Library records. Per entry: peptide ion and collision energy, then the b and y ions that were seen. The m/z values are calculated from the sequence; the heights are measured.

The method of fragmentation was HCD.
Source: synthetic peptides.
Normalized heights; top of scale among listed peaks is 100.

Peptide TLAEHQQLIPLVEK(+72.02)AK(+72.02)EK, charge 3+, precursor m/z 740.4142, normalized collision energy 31
m/z=1185.672 | h=100.00 | ann=y9
m/z=921.479 | h=68.31 | ann=b8
m/z=147.113 | h=55.66 | ann=y1
m/z=593.340 | h=53.61 | ann=y9 2+
m/z=547.309 | h=47.92 | ann=y4
m/z=1034.563 | h=44.80 | ann=b9
m/z=808.395 | h=43.41 | ann=b7
m/z=876.467 | h=41.63 | ann=y6
m/z=975.536 | h=34.81 | ann=y7
m/z=680.336 | h=29.37 | ann=b6
m/z=404.701 | h=29.05 | ann=b7 2+
m/z=461.243 | h=24.10 | ann=b8 2+
m/z=215.139 | h=18.05 | ann=b2
m/z=566.311 | h=15.54 | ann=b10 2+
m/z=476.271 | h=15.28 | ann=y3
m/z=552.278 | h=10.67 | ann=b5
m/z=1088.620 | h=8.72 | ann=y8
m/z=415.219 | h=8.51 | ann=b4
m/z=488.271 | h=8.11 | ann=y7 2+
m/z=438.737 | h=7.90 | ann=y6 2+
m/z=544.814 | h=7.15 | ann=y8 2+
m/z=1244.700 | h=2.51 | ann=b11
m/z=286.176 | h=1.62 | ann=b3
m/z=517.785 | h=1.12 | ann=b9 2+

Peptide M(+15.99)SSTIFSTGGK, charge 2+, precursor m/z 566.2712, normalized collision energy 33
m/z=596.304 | h=100.00 | ann=y6
m/z=449.235 | h=47.73 | ann=y5
m/z=449.237 | h=47.73 | ann=y9 2+
m/z=235.075 | h=45.56 | ann=b2
m/z=897.468 | h=44.95 | ann=y9
m/z=810.436 | h=39.01 | ann=y8
m/z=709.388 | h=38.26 | ann=y7
m/z=362.203 | h=27.27 | ann=y4
m/z=261.156 | h=24.07 | ann=y3
m/z=984.500 | h=23.30 | ann=y10
m/z=147.113 | h=16.27 | ann=y1
m/z=204.134 | h=10.36 | ann=y2
m/z=322.107 | h=6.13 | ann=b3
m/z=355.198 | h=4.11 | ann=y7 2+
m/z=770.339 | h=2.71 | ann=b7
m/z=423.154 | h=2.51 | ann=b4
m/z=225.121 | h=0.72 | ann=y5 2+

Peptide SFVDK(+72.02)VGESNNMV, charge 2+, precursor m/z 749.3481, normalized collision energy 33
m/z=235.108 | h=100.00 | ann=b2
m/z=649.319 | h=42.07 | ann=b5
m/z=748.388 | h=34.77 | ann=b6
m/z=632.298 | h=29.08 | ann=y11 2+
m/z=249.127 | h=26.20 | ann=y2
m/z=334.176 | h=25.20 | ann=b3
m/z=449.203 | h=16.86 | ann=b4
m/z=934.452 | h=10.58 | ann=b8
m/z=1249.570 | h=7.48 | ann=b11
m/z=363.170 | h=6.33 | ann=y3
m/z=805.409 | h=5.34 | ann=b7
m/z=1135.527 | h=4.33 | ann=b10
m/z=118.086 | h=4.30 | ann=y1

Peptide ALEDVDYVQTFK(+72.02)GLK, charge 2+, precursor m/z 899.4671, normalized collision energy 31
m/z=429.198 | h=100.00 | ann=b4
m/z=185.128 | h=88.09 | ann=b2
m/z=147.113 | h=60.74 | ann=y1
m/z=893.509 | h=56.74 | ann=y7
m/z=1270.668 | h=55.52 | ann=y10
m/z=317.218 | h=50.39 | ann=y3
m/z=517.334 | h=38.31 | ann=y4
m/z=992.578 | h=37.30 | ann=y8
m/z=528.266 | h=30.62 | ann=b5
m/z=765.451 | h=27.20 | ann=y6
m/z=664.403 | h=24.18 | ann=y5
m/z=1155.641 | h=18.27 | ann=y9
m/z=314.171 | h=11.41 | ann=b3
m/z=1613.806 | h=8.45 | ann=y13
m/z=807.406 | h=7.50 | ann=y13 2+
m/z=1369.736 | h=5.98 | ann=y11
m/z=643.293 | h=5.60 | ann=b6
m/z=260.197 | h=4.13 | ann=y2
m/z=1484.763 | h=3.45 | ann=y12
m/z=806.357 | h=3.41 | ann=b7

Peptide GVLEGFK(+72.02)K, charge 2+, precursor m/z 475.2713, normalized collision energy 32
m/z=551.319 | h=100.00 | ann=y4
m/z=680.361 | h=65.04 | ann=y5
m/z=793.445 | h=53.08 | ann=y6
m/z=157.097 | h=45.39 | ann=b2
m/z=347.229 | h=29.71 | ann=y2
m/z=147.113 | h=28.22 | ann=y1
m/z=270.181 | h=17.74 | ann=b3
m/z=397.226 | h=10.69 | ann=y6 2+
m/z=494.297 | h=7.41 | ann=y3
m/z=603.314 | h=3.69 | ann=b6
m/z=803.430 | h=0.91 | ann=b7
m/z=340.684 | h=0.33 | ann=y5 2+